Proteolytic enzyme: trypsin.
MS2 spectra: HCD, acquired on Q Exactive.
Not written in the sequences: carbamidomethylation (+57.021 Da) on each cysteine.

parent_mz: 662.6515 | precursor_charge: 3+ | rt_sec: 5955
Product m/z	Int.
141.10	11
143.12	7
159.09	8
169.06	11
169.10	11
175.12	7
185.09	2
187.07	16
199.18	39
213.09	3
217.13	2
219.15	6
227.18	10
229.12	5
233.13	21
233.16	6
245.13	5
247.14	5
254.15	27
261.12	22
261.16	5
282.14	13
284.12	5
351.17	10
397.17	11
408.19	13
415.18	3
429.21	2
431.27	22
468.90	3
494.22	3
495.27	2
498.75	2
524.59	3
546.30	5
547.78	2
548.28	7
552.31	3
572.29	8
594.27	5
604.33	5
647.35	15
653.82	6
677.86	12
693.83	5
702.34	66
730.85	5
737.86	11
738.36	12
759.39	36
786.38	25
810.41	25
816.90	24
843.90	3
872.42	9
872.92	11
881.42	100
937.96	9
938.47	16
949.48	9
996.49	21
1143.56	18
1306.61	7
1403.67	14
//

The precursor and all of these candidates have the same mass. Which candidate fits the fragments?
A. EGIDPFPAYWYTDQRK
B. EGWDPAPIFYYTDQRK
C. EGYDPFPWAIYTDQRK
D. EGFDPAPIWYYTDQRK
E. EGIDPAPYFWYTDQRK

E, sequence EGIDPAPYFWYTDQRK.

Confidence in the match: 0.99
Peak labels:
- 159.09: imm W
- 169.06: b2-18
- 187.07: b2
- 282.14: b3-18
- 284.12: DPA internal
- 397.17: b4-18
- 408.19: PYF internal
- 415.18: b4
- 429.21: PAPY internal
- 431.27: y3
- 494.22: b5-18
- 498.75: y7^2
- 546.30: y4
- 572.29: y8^2
- 594.27: PYFW internal
- 647.35: y5
- 653.82: y9^2
- 693.83: y10-17^2
- 702.34: y10^2
- 737.86: y11^2
- 738.36: y11^2 13C
- 786.38: y12^2
- 810.41: y6
- 843.90: y13^2
- 996.49: y7
- 1143.56: y8
- 1306.61: y9
- 1403.67: y10